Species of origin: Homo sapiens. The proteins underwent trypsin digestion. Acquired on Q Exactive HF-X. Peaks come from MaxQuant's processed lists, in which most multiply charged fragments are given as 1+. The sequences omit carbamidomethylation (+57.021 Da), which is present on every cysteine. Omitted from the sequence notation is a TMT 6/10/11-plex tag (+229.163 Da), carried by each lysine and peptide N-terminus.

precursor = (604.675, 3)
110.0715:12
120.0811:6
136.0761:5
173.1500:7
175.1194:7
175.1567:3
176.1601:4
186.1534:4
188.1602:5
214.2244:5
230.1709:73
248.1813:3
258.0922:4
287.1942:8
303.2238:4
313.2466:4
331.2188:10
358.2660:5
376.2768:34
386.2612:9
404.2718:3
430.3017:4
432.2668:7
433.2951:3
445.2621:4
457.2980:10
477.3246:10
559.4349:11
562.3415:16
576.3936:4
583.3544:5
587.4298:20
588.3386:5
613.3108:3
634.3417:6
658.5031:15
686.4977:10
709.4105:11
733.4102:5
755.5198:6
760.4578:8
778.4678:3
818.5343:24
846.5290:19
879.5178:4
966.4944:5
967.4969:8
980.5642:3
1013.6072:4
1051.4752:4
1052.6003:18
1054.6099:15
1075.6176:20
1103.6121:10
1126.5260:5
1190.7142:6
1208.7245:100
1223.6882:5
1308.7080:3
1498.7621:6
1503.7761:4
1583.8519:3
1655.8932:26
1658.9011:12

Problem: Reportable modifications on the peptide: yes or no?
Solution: No, there is none to report.

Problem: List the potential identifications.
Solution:
- KVCPCFGEK | almost certain, 99%

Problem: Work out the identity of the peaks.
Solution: 120.0811 -> F immonium | 230.1709 -> intact tag | 358.2660 -> y1-H2O+ | 376.2768 -> y1+ | 559.4349 -> a1+ | 562.3415 -> y3+ | 587.4298 -> b1+ | 658.5031 -> a2+ | 686.4977 -> b2+ | 709.4105 -> y4+ | 818.5343 -> a3+ | 846.5290 -> b3+ | 966.4944 -> y6+ | 1075.6176 -> a5+ | 1103.6121 -> b5+ | 1126.5260 -> y7+

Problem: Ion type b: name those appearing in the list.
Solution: b1, b2, b3 and b5.

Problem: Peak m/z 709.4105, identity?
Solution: m/z: 709.4105 | Ion: y4+ | Description: the last 4 residues (FGEK), charge 1+

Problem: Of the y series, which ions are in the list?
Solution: y1, y3, y4, y6 and y7.

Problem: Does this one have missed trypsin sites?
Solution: 1, on the C-terminal side of K1.